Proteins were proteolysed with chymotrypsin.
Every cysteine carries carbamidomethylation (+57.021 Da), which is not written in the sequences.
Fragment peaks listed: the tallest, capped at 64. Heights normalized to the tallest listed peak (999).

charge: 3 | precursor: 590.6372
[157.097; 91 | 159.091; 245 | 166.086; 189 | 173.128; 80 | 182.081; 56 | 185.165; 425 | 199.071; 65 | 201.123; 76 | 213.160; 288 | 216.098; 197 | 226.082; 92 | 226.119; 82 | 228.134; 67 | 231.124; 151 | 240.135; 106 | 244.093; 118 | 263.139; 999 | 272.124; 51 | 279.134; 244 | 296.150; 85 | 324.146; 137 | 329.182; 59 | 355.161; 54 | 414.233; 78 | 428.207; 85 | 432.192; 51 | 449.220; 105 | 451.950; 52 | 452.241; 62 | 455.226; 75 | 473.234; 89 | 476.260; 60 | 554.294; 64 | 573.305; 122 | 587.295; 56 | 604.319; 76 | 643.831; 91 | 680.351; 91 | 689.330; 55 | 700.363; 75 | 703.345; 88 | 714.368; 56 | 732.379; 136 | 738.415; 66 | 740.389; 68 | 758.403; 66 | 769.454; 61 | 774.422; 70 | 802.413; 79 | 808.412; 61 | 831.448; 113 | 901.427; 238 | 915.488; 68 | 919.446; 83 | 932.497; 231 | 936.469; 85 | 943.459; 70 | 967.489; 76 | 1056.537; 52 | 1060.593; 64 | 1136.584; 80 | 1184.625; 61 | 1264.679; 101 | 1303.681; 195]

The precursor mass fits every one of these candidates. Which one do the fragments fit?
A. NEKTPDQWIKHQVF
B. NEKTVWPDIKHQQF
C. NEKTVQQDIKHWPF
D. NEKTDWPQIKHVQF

Final answer: C, NEKTVQQDIKHWPF.

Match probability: 0.99
Fragment matches: 159.09 = imm W | 166.09 = y1+ | 216.10 = a2+ | 226.08 = b2-H2O+ | 244.09 = b2+ | 263.14 = y2+ | 329.18 = TVQ internal | 355.16 = b3-NH3+ | 414.23 = y6++ | 449.22 = y3+ | 452.24 = KHW internal | 455.23 = b4-H2O+ | 473.23 = b4+ | 554.29 = b5-H2O+ | 700.36 = b6+ | 714.37 = y5+ | 943.46 = b8+ | 1056.54 = b9+ | 1184.63 = b10+ | 1303.68 = b11-H2O+